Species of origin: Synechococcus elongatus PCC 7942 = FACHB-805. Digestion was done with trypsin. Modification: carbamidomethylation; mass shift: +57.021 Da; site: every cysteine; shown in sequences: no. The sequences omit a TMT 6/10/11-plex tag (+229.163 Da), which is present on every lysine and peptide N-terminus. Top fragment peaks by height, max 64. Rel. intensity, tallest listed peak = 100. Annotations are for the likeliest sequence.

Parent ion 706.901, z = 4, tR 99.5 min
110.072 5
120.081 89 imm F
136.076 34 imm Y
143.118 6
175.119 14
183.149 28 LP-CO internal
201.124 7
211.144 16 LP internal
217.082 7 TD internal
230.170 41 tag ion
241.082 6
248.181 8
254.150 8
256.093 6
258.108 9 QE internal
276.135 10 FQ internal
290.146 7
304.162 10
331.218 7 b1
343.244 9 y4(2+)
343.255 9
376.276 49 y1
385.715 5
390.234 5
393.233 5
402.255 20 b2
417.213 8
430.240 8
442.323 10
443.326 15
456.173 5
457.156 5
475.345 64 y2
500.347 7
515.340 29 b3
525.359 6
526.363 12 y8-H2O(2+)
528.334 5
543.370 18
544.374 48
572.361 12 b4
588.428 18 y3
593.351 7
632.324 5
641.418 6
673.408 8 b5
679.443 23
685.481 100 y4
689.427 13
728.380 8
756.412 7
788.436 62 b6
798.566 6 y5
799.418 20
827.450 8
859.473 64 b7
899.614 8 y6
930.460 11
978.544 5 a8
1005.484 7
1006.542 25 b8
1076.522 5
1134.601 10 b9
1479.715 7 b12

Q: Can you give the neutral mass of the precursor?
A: With 1.00728 as the proton mass, (m/z − 1.00728) × 4 = 2823.575 Da.

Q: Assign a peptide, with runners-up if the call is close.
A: TAIGTDAFQETDIYGITLPIVK, high

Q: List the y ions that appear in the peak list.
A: y1, y2, y3, y4, y5 and y6.

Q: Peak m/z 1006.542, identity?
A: The peak at m/z 1006.542 belongs to b8, i.e. the first 8 residues (TAIGTDAF), charge 1+.

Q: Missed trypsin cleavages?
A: Zero.